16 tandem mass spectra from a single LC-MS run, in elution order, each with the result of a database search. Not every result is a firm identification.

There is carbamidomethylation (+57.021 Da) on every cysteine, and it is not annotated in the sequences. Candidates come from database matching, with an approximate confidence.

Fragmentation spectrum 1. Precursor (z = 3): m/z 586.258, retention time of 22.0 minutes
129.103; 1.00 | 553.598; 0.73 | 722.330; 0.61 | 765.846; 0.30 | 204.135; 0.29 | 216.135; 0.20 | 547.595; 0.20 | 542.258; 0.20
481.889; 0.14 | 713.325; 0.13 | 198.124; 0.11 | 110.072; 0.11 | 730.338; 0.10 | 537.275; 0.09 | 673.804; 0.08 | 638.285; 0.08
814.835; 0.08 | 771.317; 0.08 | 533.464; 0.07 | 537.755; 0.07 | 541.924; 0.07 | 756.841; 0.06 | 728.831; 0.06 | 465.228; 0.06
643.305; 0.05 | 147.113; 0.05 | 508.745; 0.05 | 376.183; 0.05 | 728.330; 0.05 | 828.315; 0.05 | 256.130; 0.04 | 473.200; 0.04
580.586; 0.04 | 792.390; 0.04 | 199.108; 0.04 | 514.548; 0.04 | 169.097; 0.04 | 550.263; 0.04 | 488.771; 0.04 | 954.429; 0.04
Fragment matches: [(147.11, "y1+"), (204.14, "y2+"), (376.18, "y4+"), (828.32, "y8+"), (771.32, "y15++"), (514.55, "y15+++"), (814.84, "y16++"), (216.14, "b2+"), (792.39, "b8+"), (465.23, "b9++"), (508.75, "b10++"), (129.10, "y1-H2O+"), (542.26, "y6-H3PO4+"), (643.31, "y7-H3PO4+"), (730.34, "y8-H3PO4+"), (954.43, "y10-H3PO4+"), (638.29, "y13-H3PO4++"), (673.80, "y14-H3PO4++"), (722.33, "y15-H3PO4++"), (765.85, "y16-H3PO4++"), (198.12, "b2-H2O+"), (199.11, "b2-NH3+"), (550.26, "b11-H2O++"), (728.33, "b15-H3PO4++"), (756.84, "b16-H3PO4++"), (553.60, "p-H3PO4+++"), (580.59, "p-NH3+++"), (169.10, "int PA"), (256.13, "int SPA"), (110.07, "imm. H"), (728.83, "b15-H3PO4++ isotope")]
ID: KSPASSFSHSTPS[Phospho]GN[Deamidated]GK
P(correct): 75%

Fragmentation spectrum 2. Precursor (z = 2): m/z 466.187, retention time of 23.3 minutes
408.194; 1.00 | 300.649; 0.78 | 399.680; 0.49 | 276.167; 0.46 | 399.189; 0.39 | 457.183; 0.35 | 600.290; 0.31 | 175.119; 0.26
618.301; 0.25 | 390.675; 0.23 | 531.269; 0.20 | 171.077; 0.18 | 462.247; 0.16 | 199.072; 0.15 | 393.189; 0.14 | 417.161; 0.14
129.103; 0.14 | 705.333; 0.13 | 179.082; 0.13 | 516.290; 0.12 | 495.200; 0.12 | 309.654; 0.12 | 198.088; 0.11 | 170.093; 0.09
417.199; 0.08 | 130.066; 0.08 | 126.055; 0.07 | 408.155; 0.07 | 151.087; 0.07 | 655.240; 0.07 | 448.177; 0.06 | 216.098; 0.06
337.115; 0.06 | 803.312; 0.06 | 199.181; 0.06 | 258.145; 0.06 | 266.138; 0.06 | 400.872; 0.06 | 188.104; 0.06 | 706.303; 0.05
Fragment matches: [(175.12, "y1+"), (276.17, "y2+"), (462.25, "y3+"), (803.31, "y6+"), (216.10, "b2+"), (531.27, "y4-H3PO4+"), (266.14, "y4-H3PO4++"), (618.30, "y5-H3PO4+"), (309.65, "y5-H3PO4++"), (705.33, "y6-H3PO4+"), (198.09, "b2-H2O+"), (199.07, "b2-NH3+"), (188.10, "a2+"), (417.20, "p-H3PO4++"), (457.18, "p-H2O++")]
ID: QSSS[Phospho]WTR
P(correct): 98%
Monoisotopic mass: 930.3597 Da
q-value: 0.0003

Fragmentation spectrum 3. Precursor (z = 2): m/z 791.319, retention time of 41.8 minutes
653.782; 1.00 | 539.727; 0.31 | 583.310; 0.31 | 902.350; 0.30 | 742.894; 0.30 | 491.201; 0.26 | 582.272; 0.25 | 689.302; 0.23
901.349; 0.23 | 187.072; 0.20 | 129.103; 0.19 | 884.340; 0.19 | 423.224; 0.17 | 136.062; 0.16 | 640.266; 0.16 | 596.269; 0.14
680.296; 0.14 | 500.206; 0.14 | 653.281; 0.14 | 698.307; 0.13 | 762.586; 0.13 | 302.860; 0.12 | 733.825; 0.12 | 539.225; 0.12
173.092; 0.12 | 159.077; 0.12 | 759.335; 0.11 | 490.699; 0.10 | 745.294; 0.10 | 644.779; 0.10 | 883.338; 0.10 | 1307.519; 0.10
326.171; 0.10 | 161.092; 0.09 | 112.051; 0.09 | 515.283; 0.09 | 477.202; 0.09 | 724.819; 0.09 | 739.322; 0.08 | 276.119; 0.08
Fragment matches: [(161.09, "y2+"), (276.12, "y3+"), (583.31, "y6+"), (173.09, "b2+"), (745.29, "b7+"), (901.35, "b9-H3PO4+")]
ID: TATCHSSSS[Phospho]PPIDAA
P(correct): 60%
Other possibilities: TATCHSSS[Phospho]SPPIDAA, 25%
The site of the modification is ambiguous.

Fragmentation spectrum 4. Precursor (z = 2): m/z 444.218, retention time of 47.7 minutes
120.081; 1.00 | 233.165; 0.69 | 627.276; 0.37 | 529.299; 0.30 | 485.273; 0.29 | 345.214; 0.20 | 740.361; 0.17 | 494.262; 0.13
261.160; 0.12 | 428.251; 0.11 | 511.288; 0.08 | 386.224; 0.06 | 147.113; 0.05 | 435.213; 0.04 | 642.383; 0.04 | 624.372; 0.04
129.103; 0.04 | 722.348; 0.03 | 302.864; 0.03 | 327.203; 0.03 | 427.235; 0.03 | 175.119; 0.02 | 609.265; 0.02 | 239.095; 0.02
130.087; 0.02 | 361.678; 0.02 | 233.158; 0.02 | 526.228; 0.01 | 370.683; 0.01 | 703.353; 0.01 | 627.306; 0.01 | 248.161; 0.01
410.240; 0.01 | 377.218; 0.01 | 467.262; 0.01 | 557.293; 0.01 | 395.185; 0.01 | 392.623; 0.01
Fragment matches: [(147.11, "y1+"), (248.16, "y2+"), (345.21, "y3+"), (526.23, "y4+"), (627.28, "y5+"), (740.36, "y6+"), (370.68, "y6++"), (261.16, "b2+"), (129.10, "y1-H2O+"), (130.09, "y1-NH3+"), (327.20, "y3-H2O+"), (428.25, "y4-H3PO4+"), (529.30, "y5-H3PO4+"), (609.27, "y5-H2O+"), (642.38, "y6-H3PO4+"), (722.35, "y6-H2O+"), (361.68, "y6-H2O++"), (233.17, "a2+"), (435.21, "p-H2O++"), (120.08, "imm. F")]
ID: FLTT[Phospho]PTK
P(correct): 99%
Monoisotopic mass: 886.4201 Da
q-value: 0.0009
Cleavage: one end was not made by the enzyme

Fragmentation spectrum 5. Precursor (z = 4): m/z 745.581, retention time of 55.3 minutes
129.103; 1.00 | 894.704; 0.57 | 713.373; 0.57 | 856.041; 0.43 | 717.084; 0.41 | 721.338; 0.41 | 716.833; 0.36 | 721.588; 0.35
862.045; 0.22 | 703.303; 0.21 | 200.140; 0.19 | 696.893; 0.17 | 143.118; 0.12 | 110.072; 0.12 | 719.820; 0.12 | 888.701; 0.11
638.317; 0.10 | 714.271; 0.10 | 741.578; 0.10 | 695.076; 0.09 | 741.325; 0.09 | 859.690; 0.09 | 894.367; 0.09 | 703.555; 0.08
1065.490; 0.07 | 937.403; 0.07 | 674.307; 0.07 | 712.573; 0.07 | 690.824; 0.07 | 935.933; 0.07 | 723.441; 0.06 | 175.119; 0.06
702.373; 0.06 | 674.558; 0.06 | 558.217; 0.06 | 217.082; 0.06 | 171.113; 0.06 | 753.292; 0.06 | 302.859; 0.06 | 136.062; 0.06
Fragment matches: [(558.22, "y5+"), (894.37, "y23+++"), (171.11, "b2+"), (723.44, "b7+"), (217.08, "y2-H2O+"), (714.27, "y7-H3PO4+"), (143.12, "a2+"), (741.33, "p-NH3++++"), (110.07, "imm. H"), (741.58, "p-NH3++++ isotope")]
ID: VAKPDLVHQEAVDKEESYES[Phospho]SGEHES
P(correct): 25%
Other possibilities: VAKPDLVHQEAVDKEESYESS[Phospho]GEHES, 20%; VAKPDLVHQEAVDKEESY[Phospho]ESSGEHES, 10%
The site of the modification is ambiguous.

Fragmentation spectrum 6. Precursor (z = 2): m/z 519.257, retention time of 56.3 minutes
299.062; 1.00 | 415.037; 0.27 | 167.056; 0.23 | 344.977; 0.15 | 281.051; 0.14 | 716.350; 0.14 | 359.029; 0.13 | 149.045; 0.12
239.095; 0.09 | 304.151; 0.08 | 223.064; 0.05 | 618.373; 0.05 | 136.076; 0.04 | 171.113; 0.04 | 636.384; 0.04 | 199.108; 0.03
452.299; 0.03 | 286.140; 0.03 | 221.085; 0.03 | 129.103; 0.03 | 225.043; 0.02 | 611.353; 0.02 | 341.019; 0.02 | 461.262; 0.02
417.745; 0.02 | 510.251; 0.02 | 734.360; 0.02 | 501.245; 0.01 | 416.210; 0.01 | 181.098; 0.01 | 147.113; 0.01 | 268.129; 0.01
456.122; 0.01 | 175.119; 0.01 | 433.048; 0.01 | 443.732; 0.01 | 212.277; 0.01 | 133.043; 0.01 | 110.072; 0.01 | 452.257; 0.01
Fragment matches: [(304.15, "y3+"), (734.36, "b6+"), (416.21, "b7++"), (286.14, "y3-H2O+"), (452.30, "b4-H3PO4+"), (636.38, "b6-H3PO4+"), (716.35, "b6-H2O+"), (417.75, "b8-H3PO4++"), (510.25, "p-H2O++")]
ID: LRLS[Phospho]PSPTS
P(correct): 80%
Other possibilities: LRLSPS[Phospho]PTS, 10%
The site of the modification is ambiguous.

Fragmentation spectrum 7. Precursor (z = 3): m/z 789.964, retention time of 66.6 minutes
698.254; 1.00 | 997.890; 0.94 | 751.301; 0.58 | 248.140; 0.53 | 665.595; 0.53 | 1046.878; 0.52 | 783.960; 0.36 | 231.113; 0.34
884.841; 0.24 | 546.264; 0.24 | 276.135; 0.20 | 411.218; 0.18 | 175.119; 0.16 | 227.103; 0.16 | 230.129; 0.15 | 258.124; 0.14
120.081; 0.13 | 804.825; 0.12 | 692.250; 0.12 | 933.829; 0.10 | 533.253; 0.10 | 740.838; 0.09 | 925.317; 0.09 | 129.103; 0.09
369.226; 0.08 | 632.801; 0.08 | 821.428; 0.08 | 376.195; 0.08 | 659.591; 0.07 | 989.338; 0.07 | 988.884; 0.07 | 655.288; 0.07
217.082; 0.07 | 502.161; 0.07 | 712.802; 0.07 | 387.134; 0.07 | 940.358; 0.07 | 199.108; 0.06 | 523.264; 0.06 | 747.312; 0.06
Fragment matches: [(175.12, "y1+"), (546.26, "y4+"), (821.43, "y6+"), (411.22, "y6++"), (533.25, "y8++"), (655.29, "y10++"), (712.80, "y11++"), (933.83, "y14++"), (1046.88, "y16++"), (698.25, "y16+++"), (276.14, "b2+"), (747.31, "y12-H3PO4++"), (804.83, "y13-H3PO4++"), (884.84, "y14-H3PO4++"), (925.32, "y14-NH3++"), (989.34, "y15-H2O++"), (997.89, "y16-H3PO4++"), (258.12, "b2-H2O+"), (248.14, "a2+"), (783.96, "p-H2O+++"), (199.11, "int PE-CO"), (227.10, "int PE"), (387.13, "int PEC"), (502.16, "int PECD"), (120.08, "imm. F")]
ID: QFPECDS[Phospho]DEDEDFKQQDR
P(correct): 99%
Monoisotopic mass: 2366.8635 Da
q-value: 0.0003
Cleavage: one end was not made by the enzyme

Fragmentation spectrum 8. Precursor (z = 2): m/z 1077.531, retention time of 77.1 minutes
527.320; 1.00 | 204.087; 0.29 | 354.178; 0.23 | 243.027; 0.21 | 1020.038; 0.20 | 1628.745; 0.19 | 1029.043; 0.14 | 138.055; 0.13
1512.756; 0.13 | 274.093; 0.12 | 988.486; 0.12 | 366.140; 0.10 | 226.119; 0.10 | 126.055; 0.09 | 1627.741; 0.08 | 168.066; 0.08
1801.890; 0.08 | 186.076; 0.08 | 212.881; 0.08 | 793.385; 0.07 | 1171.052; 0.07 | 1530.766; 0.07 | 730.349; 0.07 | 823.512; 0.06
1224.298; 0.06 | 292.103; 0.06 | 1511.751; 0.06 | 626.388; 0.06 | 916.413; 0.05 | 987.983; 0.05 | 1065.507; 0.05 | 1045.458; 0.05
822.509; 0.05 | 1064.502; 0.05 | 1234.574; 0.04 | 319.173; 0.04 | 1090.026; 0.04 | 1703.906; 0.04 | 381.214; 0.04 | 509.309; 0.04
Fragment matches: [(527.32, "y5+"), (626.39, "y6+"), (822.51, "y8+"), (226.12, "b2+"), (354.18, "b3+"), (1064.50, "b9+"), (1627.74, "b14+"), (509.31, "y5-H2O+"), (1234.57, "b11-H3PO4+"), (381.21, "int VPPS"), (1065.51, "b9+ isotope")]
ID: PQQPQQEEVTS[Phospho]PVVPPSVK
P(correct): 80%
Other possibilities: PQQPQQEEVT[Phospho]SPVVPPSVK, 10%
The site of the modification is ambiguous.

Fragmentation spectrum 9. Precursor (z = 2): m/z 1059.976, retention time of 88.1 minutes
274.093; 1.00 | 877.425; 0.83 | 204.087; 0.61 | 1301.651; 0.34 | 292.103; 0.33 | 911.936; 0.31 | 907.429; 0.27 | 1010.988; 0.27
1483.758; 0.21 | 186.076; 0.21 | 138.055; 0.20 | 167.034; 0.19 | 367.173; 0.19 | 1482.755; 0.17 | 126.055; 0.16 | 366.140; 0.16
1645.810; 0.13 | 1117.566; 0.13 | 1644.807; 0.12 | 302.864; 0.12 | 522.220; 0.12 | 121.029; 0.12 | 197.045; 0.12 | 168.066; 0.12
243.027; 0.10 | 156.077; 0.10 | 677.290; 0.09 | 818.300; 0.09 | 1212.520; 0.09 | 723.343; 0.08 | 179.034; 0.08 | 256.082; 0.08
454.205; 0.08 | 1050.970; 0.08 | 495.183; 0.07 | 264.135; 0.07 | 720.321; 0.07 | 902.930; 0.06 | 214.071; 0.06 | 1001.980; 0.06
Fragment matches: [(156.08, "y1+"), (367.17, "y3+"), (454.21, "y4+"), (723.34, "y7+"), (907.43, "y9+"), (1117.57, "y11+"), (1301.65, "y13+"), (877.43, "y17++"), (818.30, "b7+"), (1212.52, "b11+"), (911.94, "y18-H3PO4++"), (720.32, "b7-H3PO4+"), (1010.99, "p-H3PO4++"), (1050.97, "p-H2O++")]
ID: TPS[Phospho]PPEEPSPLPSPTASPNH
P(correct): 65%
Other possibilities: T[Phospho]PSPPEEPSPLPSPTASPNH, 20%
The site of the modification is ambiguous.

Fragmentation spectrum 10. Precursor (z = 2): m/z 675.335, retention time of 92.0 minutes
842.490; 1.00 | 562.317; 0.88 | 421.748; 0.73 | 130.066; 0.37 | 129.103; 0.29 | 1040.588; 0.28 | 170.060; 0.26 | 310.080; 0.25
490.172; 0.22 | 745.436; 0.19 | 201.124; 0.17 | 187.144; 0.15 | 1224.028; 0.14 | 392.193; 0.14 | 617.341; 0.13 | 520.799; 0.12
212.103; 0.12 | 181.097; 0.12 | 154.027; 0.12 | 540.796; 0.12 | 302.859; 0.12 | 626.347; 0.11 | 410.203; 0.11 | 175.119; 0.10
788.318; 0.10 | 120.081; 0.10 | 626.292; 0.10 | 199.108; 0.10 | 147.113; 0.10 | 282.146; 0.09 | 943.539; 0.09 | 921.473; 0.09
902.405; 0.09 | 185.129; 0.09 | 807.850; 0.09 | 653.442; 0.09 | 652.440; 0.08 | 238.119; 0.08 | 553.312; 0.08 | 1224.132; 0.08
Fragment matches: [(175.12, "y1+"), (745.44, "y6+"), (842.49, "y7+"), (421.75, "y7++"), (943.54, "y8+"), (1040.59, "y9+"), (520.80, "y9++"), (310.08, "b3+"), (562.32, "y10-H3PO4++"), (212.10, "b3-H3PO4+"), (410.20, "b5-H3PO4+"), (490.17, "b5-H2O+"), (626.35, "p-H3PO4++"), (181.10, "int PT-H2O"), (199.11, "int PT"), (120.08, "imm. F")]
ID: AGT[Phospho]PTPPVFQVR
P(correct): 99%
Monoisotopic mass: 1348.6541 Da
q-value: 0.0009

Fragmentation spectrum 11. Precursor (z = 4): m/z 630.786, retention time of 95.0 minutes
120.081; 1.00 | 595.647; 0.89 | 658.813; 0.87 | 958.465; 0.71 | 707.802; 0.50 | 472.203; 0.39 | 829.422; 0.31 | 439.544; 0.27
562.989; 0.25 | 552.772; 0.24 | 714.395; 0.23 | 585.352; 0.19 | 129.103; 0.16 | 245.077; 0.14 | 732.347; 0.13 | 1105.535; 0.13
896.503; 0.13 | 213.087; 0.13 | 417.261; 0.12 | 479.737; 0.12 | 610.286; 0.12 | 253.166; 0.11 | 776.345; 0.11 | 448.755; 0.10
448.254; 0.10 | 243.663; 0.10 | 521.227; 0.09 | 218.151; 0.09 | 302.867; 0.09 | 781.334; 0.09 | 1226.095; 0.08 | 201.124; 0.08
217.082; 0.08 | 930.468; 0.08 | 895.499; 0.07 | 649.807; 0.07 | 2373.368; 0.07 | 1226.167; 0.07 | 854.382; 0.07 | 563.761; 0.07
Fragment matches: [(218.15, "y2+"), (707.80, "y12++"), (472.20, "y12+++"), (781.33, "y13++"), (521.23, "y13+++"), (417.26, "b3+"), (585.35, "b5+"), (714.40, "b6+"), (829.42, "b7+"), (958.47, "b8+"), (479.74, "b8++"), (1105.54, "b9+"), (129.10, "y1-H2O+"), (201.12, "y2-NH3+"), (552.77, "y10-H3PO4++"), (610.29, "y11-H3PO4++"), (658.81, "y12-H3PO4++"), (732.35, "y13-H3PO4++"), (854.38, "y15-H3PO4++"), (253.17, "b2-NH3+"), (930.47, "a8+"), (213.09, "int PD"), (217.08, "int ED-CO"), (245.08, "int ED"), (120.08, "imm. F")]
ID: LRFPAEDEFPDLS[Phospho]AHNNHMAK at M+1
P(correct): 90%
Monoisotopic mass: 2518.1101 Da
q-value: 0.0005

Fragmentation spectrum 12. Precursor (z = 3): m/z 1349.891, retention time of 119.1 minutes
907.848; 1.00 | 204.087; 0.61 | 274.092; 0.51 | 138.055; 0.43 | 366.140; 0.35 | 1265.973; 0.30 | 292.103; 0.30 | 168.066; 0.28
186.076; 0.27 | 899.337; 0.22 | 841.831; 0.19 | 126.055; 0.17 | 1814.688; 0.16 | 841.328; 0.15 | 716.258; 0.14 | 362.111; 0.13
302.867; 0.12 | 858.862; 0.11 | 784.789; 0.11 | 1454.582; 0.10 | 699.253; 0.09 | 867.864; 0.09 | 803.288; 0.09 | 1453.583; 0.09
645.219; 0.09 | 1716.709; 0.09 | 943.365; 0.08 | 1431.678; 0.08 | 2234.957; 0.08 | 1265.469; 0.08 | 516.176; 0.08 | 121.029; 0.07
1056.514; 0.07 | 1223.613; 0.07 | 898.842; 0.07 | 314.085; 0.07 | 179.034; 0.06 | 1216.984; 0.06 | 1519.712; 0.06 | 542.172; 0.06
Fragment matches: [(1453.58, "y13+"), (1814.69, "y16+"), (907.85, "y16++"), (943.37, "y17++"), (1265.47, "y22++"), (1431.68, "b14+"), (1716.71, "y16-H3PO4+"), (858.86, "y16-H3PO4++"), (898.84, "y16-H2O++"), (899.34, "y16-NH3++"), (1056.51, "b11-H2O+"), (362.11, "int PPS[Phospho]"), (516.18, "int PCEE"), (645.22, "int PCEEE"), (716.26, "int PCEEEA"), (1454.58, "y13+ isotope")]
ID: AASGITNQMSIDELSPCEEEAPPS[Phospho]PAEDEHNQN[Deamidated]GNLD
P(correct): 35%
Other possibilities: AASGITNQMSIDELSPCEEEAPPS[Phospho]PAEDEHN[Deamidated]QNGNLD, 5%; AASGITNQMSIDELSPCEEEAPPS[Phospho]PAEDEHNQNGN[Deamidated]LD, 5%

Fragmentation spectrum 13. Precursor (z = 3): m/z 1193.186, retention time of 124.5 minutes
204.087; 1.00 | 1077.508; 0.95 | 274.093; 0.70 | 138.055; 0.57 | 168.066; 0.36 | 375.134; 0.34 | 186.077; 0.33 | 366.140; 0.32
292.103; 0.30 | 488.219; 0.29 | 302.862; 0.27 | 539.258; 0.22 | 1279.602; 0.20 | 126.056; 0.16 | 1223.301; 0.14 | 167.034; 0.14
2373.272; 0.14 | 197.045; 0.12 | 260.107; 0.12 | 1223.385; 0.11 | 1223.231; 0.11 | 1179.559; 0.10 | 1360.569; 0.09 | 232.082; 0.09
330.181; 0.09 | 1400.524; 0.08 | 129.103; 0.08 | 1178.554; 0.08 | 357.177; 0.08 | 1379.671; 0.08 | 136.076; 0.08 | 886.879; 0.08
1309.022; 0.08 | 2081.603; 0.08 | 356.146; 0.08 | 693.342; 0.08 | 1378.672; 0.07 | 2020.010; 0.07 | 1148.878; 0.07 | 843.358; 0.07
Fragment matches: [(693.34, "y6+"), (1077.51, "y10+"), (539.26, "y10++"), (1178.55, "y11+"), (1279.60, "y12+"), (1378.67, "y13+"), (260.11, "b2+"), (375.13, "b3+"), (488.22, "b4+"), (843.36, "b7+"), (129.10, "y1-H2O+"), (356.15, "int PEE"), (357.18, "int QDL"), (136.08, "imm. Y"), (1179.56, "y11+ isotope"), (1379.67, "y13+ isotope")]
ID: MQDLPEESSLEY[Phospho]QQEYFVTTPGTETSETQK at M+2
P(correct): 25%
Other possibilities: MQDLPEESSLEYQQEY[Phospho]FVTTPGTETSETQK at M+2, 25%; MQDLPEESS[Phospho]LEYQQEYFVTTPGTETSETQK at M+2, 20%; MQDLPEES[Phospho]SLEYQQEYFVTTPGTETSETQK at M+2, 15%
The site of the modification is ambiguous.

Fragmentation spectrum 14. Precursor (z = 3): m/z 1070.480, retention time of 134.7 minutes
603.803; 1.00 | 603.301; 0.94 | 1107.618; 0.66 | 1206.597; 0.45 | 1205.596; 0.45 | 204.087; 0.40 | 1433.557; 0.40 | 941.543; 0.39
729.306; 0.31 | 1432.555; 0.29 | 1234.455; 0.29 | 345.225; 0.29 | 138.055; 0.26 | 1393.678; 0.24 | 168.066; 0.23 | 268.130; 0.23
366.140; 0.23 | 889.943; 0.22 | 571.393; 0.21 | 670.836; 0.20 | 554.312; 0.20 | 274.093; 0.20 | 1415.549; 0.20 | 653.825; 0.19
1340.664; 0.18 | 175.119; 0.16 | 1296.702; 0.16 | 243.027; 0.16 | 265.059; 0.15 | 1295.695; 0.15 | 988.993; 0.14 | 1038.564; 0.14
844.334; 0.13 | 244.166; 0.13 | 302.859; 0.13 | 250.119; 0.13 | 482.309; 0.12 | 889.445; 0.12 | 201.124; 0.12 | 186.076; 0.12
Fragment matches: [(175.12, "y1+"), (345.23, "y3+"), (571.39, "y5+"), (941.54, "y9+"), (1205.60, "y11+"), (603.30, "y11++"), (653.83, "y12++"), (1393.68, "y13+"), (889.45, "y17++"), (729.31, "b7+"), (844.33, "b8+"), (1234.46, "b12+"), (1432.56, "b14+"), (1107.62, "y11-H3PO4+"), (554.31, "y11-H3PO4++"), (1295.70, "y13-H3PO4+"), (201.12, "int TV"), (265.06, "int PS[Phospho]"), (603.80, "y11++ isotope"), (889.94, "y17++ isotope"), (1206.60, "y11+ isotope"), (1296.70, "y13-H3PO4+ isotope"), (1433.56, "b14+ isotope")]
ID: DPSSNDIN[Deamidated]GGM[Oxidation]EPTPSTVSTPS[Phospho]PSADLLGLR
P(correct): 90%
Monoisotopic mass: 3208.4119 Da

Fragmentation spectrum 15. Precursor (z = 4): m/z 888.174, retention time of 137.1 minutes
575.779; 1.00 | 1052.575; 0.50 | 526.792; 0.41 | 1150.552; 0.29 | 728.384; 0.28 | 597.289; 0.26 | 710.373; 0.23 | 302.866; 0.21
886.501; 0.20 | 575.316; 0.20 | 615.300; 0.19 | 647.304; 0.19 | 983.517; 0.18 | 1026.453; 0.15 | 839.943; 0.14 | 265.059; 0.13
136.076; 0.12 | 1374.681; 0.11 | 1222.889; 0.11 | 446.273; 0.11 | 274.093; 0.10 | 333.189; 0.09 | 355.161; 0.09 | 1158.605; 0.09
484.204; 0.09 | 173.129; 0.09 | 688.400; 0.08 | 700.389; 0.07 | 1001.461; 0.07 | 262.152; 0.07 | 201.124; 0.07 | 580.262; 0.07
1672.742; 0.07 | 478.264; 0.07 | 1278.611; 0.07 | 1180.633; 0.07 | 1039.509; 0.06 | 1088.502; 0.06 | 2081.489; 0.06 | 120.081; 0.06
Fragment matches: [(262.15, "y2+"), (333.19, "y3+"), (446.27, "y4+"), (575.32, "y5+"), (688.40, "y6+"), (886.50, "y8+"), (1150.55, "y10+"), (575.78, "y10++"), (1278.61, "y12+"), (1088.50, "y21++"), (201.12, "b2+"), (615.30, "b6+"), (728.38, "b7+"), (1158.61, "b11+"), (1374.68, "b13+"), (478.26, "y9-H3PO4++"), (1052.58, "y10-H3PO4+"), (526.79, "y10-H3PO4++"), (1180.63, "y12-H3PO4+"), (1039.51, "y21-H3PO4++"), (355.16, "b4-H2O+"), (484.20, "b5-H2O+"), (597.29, "b6-H2O+"), (710.37, "b7-H2O+"), (173.13, "a2+"), (700.39, "a7+"), (265.06, "int PS[Phospho]"), (647.30, "int PLGYSE"), (136.08, "imm. Y")]
ID: SLGDELLPLGYSEPEQQEGASAGAPS[Phospho]PTLELASR
P(correct): 90%
Monoisotopic mass: 3548.6560 Da
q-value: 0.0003
Cleavage: one end was not made by the enzyme

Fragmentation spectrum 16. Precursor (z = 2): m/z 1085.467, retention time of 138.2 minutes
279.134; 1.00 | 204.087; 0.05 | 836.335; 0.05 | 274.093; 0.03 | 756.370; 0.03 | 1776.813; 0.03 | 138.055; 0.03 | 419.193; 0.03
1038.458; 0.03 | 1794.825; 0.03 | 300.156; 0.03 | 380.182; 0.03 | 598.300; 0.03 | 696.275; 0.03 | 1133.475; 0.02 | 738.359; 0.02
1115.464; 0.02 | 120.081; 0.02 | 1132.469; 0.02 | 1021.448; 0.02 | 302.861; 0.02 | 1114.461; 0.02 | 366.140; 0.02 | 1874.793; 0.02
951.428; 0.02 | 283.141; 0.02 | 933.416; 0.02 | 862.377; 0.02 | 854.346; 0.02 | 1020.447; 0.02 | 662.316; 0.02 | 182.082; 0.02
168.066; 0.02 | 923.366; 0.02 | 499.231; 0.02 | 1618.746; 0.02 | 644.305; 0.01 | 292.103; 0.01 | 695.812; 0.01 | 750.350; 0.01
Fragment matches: [(182.08, "y1+"), (279.13, "y2+"), (380.18, "y3+"), (1132.47, "y10+"), (300.16, "b3+"), (662.32, "b7+"), (951.43, "b10+"), (1038.46, "b11+"), (419.19, "y4-H2O+"), (1114.46, "y10-H2O+"), (644.31, "b7-H2O+"), (862.38, "b9-H2O+"), (933.42, "b10-H2O+"), (1020.45, "b11-H2O+"), (283.14, "int PAN"), (696.28, "int PANS[Phospho]FV"), (120.08, "imm. F"), (1115.46, "y10-H2O+ isotope"), (1133.48, "y10+ isotope")]
ID: LADFGSASMASPANS[Phospho]FVGTPY
P(correct): 85%
Monoisotopic mass: 2168.9126 Da
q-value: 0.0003
Cleavage: one end was not made by the enzyme

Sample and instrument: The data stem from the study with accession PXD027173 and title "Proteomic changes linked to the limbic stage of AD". This sample is of Homo sapiens origin. The digesting enzyme was trypsin. The mass spectrometer used was Q Exactive HF, with HCD as the fragmentation method.